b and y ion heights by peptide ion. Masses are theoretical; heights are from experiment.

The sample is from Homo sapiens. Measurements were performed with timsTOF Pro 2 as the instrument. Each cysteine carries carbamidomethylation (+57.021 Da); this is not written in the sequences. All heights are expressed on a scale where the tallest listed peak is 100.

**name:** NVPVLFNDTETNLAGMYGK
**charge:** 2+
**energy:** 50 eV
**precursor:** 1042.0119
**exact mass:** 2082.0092
m/z,rel. int. %,label
626.297,100,y(6)
311.171,72,b(3)
670.392,66,b(6)
1413.631,65,y(13)
555.260,62,y(5)
1083.514,47,y(10)
523.324,43,b(5)
410.240,40,b(4)
367.198,30,y(3)
853.424,27,y(8)
954.471,23,y(9)
1560.700,18,y(14)
1299.589,16,y(12)
1184.562,8,y(11)

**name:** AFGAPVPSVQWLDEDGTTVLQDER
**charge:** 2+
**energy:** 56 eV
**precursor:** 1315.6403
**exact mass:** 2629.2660
m/z,rel. int. %,label
543.293,100,b(6)
660.331,71,y(5)
276.134,65,b(3)
860.447,56,y(7)
304.162,48,y(2)
444.224,44,b(5)
826.446,35,b(9)
547.247,29,y(4)
640.345,29,b(7)
954.504,27,b(10)
1018.516,27,y(9)
759.400,26,y(6)
1368.695,25,b(13)
347.171,21,b(4)
419.188,21,y(3)
727.377,20,b(8)
1377.613,19,y(12)
1253.668,17,b(12)
1490.697,14,y(13)
1612.764,13,b(15)
961.495,11,y(8)
1262.586,10,y(11)
1676.776,9,y(14)
1140.584,5,b(11)
1497.737,5,b(14)
1133.543,4,y(10)

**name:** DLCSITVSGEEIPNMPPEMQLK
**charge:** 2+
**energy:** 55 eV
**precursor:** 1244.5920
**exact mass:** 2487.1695
m/z,rel. int. %,label
933.435,100,b(9)
1184.580,95,y(10)
690.313,88,b(6)
842.444,71,y(7)
476.181,68,b(4)
1062.477,66,b(10)
973.485,62,y(8)
789.381,55,b(7)
745.391,48,y(6)
389.149,43,b(3)
876.413,42,b(8)
519.296,41,y(4)
1304.604,29,b(12)

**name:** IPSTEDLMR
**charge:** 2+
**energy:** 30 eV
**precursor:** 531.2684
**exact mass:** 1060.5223
m/z,rel. int. %,label
948.445,100,y(8)
764.361,96,y(6)
534.270,67,y(4)
851.393,59,y(7)
419.243,30,y(3)

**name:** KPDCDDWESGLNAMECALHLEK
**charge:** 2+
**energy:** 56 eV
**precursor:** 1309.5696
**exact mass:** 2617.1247
m/z,rel. int. %,label
1130.533,100,y(9)
731.266,88,b(6)
616.240,84,b(5)
341.182,75,b(3)
1046.388,69,b(8)
639.382,60,y(5)
526.298,43,y(4)
1315.613,37,y(11)
870.450,33,y(7)

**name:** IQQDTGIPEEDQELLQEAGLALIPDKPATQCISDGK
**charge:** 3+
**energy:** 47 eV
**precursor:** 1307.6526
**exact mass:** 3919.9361
m/z,rel. int. %,label
643.305,100,b(6)
756.389,98,b(7)
406.193,62,y(4)
821.927,62,y(15)(2+)
1416.679,28,y(13)
586.283,19,b(5)